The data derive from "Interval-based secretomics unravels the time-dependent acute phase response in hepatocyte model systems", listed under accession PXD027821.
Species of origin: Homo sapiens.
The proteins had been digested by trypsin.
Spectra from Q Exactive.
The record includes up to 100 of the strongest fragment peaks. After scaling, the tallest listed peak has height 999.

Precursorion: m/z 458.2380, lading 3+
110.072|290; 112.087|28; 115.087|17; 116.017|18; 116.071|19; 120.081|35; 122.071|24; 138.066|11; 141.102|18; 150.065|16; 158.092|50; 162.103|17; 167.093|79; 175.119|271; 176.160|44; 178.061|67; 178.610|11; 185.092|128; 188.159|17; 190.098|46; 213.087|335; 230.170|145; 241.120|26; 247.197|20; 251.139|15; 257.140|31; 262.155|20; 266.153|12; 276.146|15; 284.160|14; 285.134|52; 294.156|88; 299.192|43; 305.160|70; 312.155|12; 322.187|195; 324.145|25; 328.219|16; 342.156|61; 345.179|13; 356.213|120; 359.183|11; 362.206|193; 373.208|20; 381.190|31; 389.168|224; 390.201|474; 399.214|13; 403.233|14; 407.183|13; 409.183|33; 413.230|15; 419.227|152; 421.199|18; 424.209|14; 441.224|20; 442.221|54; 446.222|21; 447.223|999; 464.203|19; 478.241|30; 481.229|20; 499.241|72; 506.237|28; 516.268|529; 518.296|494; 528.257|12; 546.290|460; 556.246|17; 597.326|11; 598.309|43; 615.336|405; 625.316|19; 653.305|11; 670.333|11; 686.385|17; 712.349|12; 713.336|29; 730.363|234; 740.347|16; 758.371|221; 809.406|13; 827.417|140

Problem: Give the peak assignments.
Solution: 175.119 y1; 322.187 y2; 516.268 y4; 615.336 y5; 730.363 y6; 827.417 y7; 390.201 b1; 447.223 b2; 546.290 b3; 758.371 b5; 158.092 y1-NH3; 305.160 y2-NH3; 442.221 y3-NH3; 499.241 y4-NH3; 598.309 y5-NH3; 712.349 y6-H2O; 713.336 y6-NH3; 809.406 y7-H2O; 362.206 a1; 419.227 a2; 518.296 a3; 185.092 int. PD-CO; 213.087 int. PD; 257.140 int. HF-CO; 285.134 int. HF; 294.156 int. VGH; 312.155 int. VPD; 342.156 int. GHF; 409.183 int. DVGH; 441.224 int. VGHF; 506.237 int. PDVGH; 653.305 int. PDVGHF; 110.072 imm(H); 112.087 imm(R-NH3); 120.081 imm(F); 230.170 tag ion

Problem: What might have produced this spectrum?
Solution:
1. [TMT6plex]-C[Carbamidomethyl]GVPDVGHFR, 99%

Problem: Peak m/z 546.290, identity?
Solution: The annotation at m/z 546.290 is b3, which stands for the first 3 residues (CGV), charge 1+.

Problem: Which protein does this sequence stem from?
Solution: Stromelysin-1 (MMP3, P08254), residues 92 to 101.